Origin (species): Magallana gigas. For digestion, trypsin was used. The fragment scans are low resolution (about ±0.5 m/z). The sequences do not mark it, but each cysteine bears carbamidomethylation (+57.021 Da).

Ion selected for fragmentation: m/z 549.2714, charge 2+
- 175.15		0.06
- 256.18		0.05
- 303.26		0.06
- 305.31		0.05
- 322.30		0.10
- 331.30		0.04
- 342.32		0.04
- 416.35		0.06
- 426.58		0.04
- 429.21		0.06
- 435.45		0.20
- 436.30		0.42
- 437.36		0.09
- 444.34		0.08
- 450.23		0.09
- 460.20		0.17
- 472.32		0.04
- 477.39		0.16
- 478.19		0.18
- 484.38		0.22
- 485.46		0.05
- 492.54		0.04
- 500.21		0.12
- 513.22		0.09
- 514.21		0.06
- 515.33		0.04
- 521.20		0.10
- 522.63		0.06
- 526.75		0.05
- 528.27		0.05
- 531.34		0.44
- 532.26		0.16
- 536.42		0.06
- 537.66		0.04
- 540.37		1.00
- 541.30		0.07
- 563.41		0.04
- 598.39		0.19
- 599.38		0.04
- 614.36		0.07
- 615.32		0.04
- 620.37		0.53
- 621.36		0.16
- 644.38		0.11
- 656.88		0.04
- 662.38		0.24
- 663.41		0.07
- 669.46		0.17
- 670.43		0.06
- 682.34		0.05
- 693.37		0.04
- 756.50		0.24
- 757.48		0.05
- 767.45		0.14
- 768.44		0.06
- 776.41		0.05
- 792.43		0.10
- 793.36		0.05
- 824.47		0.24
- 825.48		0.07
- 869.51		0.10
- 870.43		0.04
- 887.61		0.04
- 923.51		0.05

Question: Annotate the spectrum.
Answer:
y1 +R 175.15
y2 +F 322.30
y3 +N 436.30
y5 +AI 620.37
y6 +F 767.45
y7 +G 824.47
y8++ +E 477.39
b4 331.30
b5 +F 478.19
b7 +AI 662.38
b8 +N 776.41
b9 +F 923.51
y4-H2O 531.34
b3-H2O 256.18
b5-H2O 460.20
b7-H2O 644.38
a5 450.23
prec-H2O++ 540.37
y3 iso1 437.36
y4-H2O iso1 532.26
y5 iso1 621.36
b7 iso1 663.41
y6 iso1 768.44
y7 iso1 825.48

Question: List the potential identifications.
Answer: GSEGFAINFR
Estimated probability: 99%
Runners-up: none

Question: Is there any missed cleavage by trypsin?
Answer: No, none.